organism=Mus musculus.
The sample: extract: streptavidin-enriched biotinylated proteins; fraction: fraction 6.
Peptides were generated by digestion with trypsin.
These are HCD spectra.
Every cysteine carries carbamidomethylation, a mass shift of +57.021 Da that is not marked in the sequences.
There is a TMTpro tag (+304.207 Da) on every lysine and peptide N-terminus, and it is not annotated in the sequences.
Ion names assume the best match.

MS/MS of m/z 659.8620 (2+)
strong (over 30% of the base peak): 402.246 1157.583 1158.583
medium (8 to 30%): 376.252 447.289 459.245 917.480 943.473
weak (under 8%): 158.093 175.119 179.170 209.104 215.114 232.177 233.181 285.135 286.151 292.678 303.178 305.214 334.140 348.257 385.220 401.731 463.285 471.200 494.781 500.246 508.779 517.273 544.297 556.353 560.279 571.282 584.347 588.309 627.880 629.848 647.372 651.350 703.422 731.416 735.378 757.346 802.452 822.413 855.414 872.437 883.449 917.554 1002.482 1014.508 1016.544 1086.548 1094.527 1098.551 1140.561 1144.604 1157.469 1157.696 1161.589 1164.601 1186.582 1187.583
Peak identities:
y_1: 175.119
y_3: 303.178
y_4: 402.246
y_5: 517.273
y_6: 588.309
y_7: 735.378
y_8: 872.437
y_9: 943.473
b_1: 376.252
b_2: 447.289
b_3: 584.347
b_4: 731.416
b_5: 802.452
b_5++: 401.731
b_6: 917.480
b_6++: 459.245
b_7: 1016.544
b_7++: 508.779
b_8++: 544.297
b_9: 1144.604
y_1-NH3: 158.093
y_2-NH3: 215.114
y_3-NH3: 286.151
y_4-NH3: 385.220
y_5-NH3: 500.246
y_6-NH3: 571.282
y_8-NH3: 855.414
a_1: 348.257
a_3: 556.353
a_4: 703.422
precursor-NH3++: 651.350
int. AH: 209.104
int. HF: 285.135
int. FAD: 334.140
int. HFAD: 471.200
cleaved tag: 305.214
Top hit: AAHFADVAGR (very high, 99%)
Modified residues: only the fixed ones; Mass error: -1.5 ppm; Backbone bonds with an ion: 9 of 9; From protein: Ryanodine receptor 2 (Ryr2, E9Q401); Residues: 511-520; Taxon: Mus musculus; Observed mass: 1317.709 Da; Cleavage: one end was not made by the enzyme; Residues the ladder does not order: none